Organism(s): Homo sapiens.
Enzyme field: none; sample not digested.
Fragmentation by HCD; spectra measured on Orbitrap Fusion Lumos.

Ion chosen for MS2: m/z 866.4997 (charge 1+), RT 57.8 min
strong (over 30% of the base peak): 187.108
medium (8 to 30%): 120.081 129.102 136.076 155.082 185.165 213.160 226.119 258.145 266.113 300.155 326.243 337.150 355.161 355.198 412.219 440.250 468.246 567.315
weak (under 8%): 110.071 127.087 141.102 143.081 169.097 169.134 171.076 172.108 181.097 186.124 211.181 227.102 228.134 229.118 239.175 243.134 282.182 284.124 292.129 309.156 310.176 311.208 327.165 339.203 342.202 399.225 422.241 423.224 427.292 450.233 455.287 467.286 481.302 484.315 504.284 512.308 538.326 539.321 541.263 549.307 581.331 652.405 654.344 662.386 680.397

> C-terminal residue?
Alanine, A.

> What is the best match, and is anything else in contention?
  IVLEGPAPA	confident, 99%

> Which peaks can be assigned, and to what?
int GP-28 at 127.087, int GP at 155.082, y2-18 at 169.097, a2 at 185.165, y2 at 187.108, b2 at 213.160, int GPA at 226.119, int LE at 243.134, y3 at 258.145, int EGP-18 at 266.113, int EGP at 284.124, int LEG at 300.155, b3 at 326.243, int VLE at 342.202, int EGPA at 355.161, y4 at 355.198, int VLEG at 399.225, y5 at 412.219, a4 at 427.292, b4 at 455.287, a5 at 484.315, b5 at 512.308, y6 at 541.263, a7 at 652.405, y7 at 654.344, b7-18 at 662.386, b7 at 680.397